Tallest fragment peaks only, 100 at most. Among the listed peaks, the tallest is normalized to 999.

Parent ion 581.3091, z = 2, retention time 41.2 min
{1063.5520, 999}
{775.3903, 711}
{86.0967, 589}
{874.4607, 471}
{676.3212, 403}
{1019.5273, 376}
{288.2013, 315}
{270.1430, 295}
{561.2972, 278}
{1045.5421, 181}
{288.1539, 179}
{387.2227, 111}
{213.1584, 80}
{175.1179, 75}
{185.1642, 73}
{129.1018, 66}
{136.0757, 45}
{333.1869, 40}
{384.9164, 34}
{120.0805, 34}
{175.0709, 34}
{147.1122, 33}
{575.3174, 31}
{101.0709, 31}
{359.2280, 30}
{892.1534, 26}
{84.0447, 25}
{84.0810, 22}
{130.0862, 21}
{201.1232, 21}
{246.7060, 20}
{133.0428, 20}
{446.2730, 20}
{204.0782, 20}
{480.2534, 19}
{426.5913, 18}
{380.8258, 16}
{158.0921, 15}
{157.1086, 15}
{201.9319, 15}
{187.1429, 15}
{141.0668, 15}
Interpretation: SSIVVDGTDIR (confidence 99%)
PTMs: none
Mass error: -0.1 ppm
Intensity explained: 63%
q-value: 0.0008
Precursor neutral mass: 1160.604 Da
Fragment annotation: 86.0967: imm(L/I); 157.1086: y1-H2O; 158.0921: y1-NH3; 175.0709: b2; 175.1179: y1; 185.1642: internal IV-CO; 201.1232: internal SI; 213.1584: internal IV; 270.1430: b3-H2O; 288.1539: b3; 288.2013: y2; 359.2280: a4; 387.2227: b4; 561.2972: y5; 676.3212: y6; 775.3903: y7; 874.4607: y8

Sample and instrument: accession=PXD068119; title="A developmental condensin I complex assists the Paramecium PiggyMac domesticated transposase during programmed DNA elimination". The sample originates from Paramecium tetraurelia. The proteins underwent trypsin digestion. Mass spectrometer used: timsTOF Pro 2.